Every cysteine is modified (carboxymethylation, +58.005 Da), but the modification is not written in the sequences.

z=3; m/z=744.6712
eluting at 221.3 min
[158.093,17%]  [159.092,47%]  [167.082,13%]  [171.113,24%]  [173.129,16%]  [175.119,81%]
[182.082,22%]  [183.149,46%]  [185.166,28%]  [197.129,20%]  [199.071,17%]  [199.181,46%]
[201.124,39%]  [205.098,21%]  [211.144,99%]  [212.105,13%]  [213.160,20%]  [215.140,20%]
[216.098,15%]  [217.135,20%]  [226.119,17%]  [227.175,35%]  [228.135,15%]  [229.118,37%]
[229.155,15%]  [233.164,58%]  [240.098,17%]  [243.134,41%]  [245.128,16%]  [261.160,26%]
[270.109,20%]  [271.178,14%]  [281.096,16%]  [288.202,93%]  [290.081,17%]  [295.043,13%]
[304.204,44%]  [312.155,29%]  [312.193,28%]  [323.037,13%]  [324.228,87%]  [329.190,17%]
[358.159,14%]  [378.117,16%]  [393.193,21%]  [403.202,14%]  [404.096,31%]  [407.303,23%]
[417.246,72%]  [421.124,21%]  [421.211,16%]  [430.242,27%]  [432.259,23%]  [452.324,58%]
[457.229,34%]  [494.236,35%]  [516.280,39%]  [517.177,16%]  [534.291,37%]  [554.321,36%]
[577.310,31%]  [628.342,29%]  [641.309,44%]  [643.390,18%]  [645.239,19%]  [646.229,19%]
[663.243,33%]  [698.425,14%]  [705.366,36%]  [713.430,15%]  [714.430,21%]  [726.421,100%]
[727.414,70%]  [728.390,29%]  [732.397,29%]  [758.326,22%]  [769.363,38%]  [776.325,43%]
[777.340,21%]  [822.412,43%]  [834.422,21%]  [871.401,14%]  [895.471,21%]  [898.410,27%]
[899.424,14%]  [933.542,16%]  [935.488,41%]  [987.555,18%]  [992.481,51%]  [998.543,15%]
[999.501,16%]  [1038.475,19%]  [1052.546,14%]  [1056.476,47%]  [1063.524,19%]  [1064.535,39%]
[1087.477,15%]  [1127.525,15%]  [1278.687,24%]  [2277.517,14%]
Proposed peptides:
  QCMLEILDTAGTEQFTAM[+15.9949]R	near certain, 99%
Chemical formula: C92H150N24O34S3
Share of listed intensity explained: 27%
Backbone bonds with an ion: 12 of 18
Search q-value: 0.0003
Ion assignments: y1-NH3 at 158.093 | y1 at 175.119 | b2 at 290.081 | y5-H2O(2+) at 312.155 | y3 at 393.193 | b3-NH3 at 404.096 | b3 at 421.124 | y4-CH4SO at 430.242 | y4 at 494.236 | b4-NH3 at 517.177 | y5-CH4SO at 577.310 | y5 at 641.309 | b5-H2O at 645.239 | b5-NH3 at 646.229 | b5 at 663.243 | y6-CH4SO at 705.366 | b6-H2O at 758.326 | y6 at 769.363 | b6 at 776.325 | b7-H2O at 871.401 | y7 at 898.410 | y9-CH4SO at 992.481 | y9-H2O at 1038.475 | y9 at 1056.476 | y10-CH4SO at 1063.524 | b9-H2O at 1087.477 | y10 at 1127.525

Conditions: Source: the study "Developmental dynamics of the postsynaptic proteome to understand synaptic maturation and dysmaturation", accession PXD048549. The study's record names Callithrix jacchus and Mus musculus. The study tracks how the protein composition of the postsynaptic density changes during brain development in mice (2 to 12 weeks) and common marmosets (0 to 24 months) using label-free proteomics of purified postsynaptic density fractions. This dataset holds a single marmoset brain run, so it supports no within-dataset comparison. The sample: health: normal; time: adult; extract: postsynaptic density fraction. Proteins were cut into peptides with trypsin. MS/MS on Q Exactive HF-X, fragmentation by HCD.